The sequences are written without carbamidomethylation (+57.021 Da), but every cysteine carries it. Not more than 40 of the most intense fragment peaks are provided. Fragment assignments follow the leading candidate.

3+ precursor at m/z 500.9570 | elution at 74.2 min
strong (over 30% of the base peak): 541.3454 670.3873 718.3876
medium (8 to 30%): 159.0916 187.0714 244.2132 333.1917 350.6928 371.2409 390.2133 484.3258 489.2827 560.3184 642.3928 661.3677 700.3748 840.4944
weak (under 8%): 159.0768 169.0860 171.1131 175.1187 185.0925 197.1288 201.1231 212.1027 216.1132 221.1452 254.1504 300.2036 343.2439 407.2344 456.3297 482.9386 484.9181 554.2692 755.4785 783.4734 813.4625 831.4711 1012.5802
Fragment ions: 333.1917: y2; 390.2133: y3; 489.2827: y4; 560.3184: y5; 661.3677: y6; 718.3876: y7; 831.4711: y8; 371.2409: b3; 484.3258: b4; 541.3454: b5; 670.3873: b6; 783.4734: b7; 840.4944: b8; 1012.5802: b10; 700.3748: y7-H2O; 350.6928: y7-H2O^2; 813.4625: y8-H2O; 407.2344: y8-H2O^2; 343.2439: a3; 456.3297: a4; 642.3928: a6; 755.4785: a7; 159.0768: int GT; 171.1131: int LG; 187.0714: int GE; 159.0916: immonium W
Top candidate: RTLLGELGTAVGWK
P(correct): 0.99
Elemental formula: C68H113N19O19 | Theoretical neutral mass: 1499.8460 Da | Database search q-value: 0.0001 | Precursor neutral mass: 1499.849 Da

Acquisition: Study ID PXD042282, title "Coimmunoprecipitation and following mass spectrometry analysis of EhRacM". Organism(s): Entamoeba histolytica HM-1:IMSS. Sample details: strain: HM-1:IMSS; material: trophozoites; genotype: empty vector (pEhEx-HA mock); treatment: DSP crosslinking; medium: BIS medium; extract: anti-HA co-immunoprecipitation eluate. Digestion protease: trypsin. MS/MS acquired on Orbitrap Fusion Lumos.